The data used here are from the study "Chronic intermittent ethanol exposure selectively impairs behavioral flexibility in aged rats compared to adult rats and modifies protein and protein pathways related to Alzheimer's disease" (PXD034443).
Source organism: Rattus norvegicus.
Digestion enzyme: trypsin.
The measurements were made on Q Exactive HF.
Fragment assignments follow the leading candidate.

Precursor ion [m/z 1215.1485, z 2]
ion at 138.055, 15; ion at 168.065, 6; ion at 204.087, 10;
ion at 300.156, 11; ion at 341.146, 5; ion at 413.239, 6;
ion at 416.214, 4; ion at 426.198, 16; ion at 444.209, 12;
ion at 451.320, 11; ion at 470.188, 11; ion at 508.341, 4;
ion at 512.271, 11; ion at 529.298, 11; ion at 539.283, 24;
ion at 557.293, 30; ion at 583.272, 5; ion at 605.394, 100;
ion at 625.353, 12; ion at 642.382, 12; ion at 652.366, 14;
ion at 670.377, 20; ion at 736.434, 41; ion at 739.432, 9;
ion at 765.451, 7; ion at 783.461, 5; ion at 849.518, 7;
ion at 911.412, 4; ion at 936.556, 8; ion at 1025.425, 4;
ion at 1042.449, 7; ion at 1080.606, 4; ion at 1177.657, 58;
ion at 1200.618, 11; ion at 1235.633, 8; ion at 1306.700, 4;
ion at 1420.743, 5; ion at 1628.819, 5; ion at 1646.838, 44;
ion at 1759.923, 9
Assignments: 451.320 (y1), 508.341 (y2), 605.394 (y3), 736.434 (y4), 849.518 (y5), 936.556 (y6), 1080.606 (y8), 1177.657 (y9), 1306.700 (y10), 1420.743 (y11), 1646.838 (y13), 1759.923 (y14), 444.209 (b5), 557.293 (b6), 670.377 (b7), 783.461 (b8), 1628.819 (y13-H2O), 426.198 (b5-H2O), 539.283 (b6-H2O), 652.366 (b7-H2O), 765.451 (b8-H2O), 416.214 (a5), 529.298 (a6), 642.382 (a7), 300.156 (int LGE), 341.146 (int PEN), 413.239 (int LGEL), 470.188 (int PENE)
Sequence: SGLGELILPENEPGSSIMPGK(tmtpro) - confident, 99%
Molecular formula: C100[13C]7H178N24[15N]2O35S
Theoretical neutral mass: 2428.2844 Da
Error: -0.8 ppm
Intensity explained: 83%
Cleavages seen: 14 of 20
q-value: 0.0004
Protein: Fumarate hydratase, mitochondrial (Fh, P14408)
Taxon: Rattus norvegicus
Precursor neutral mass: 2428.282 Da
Order not shown by the fragments: S1-E5, P9-E10, G14-S15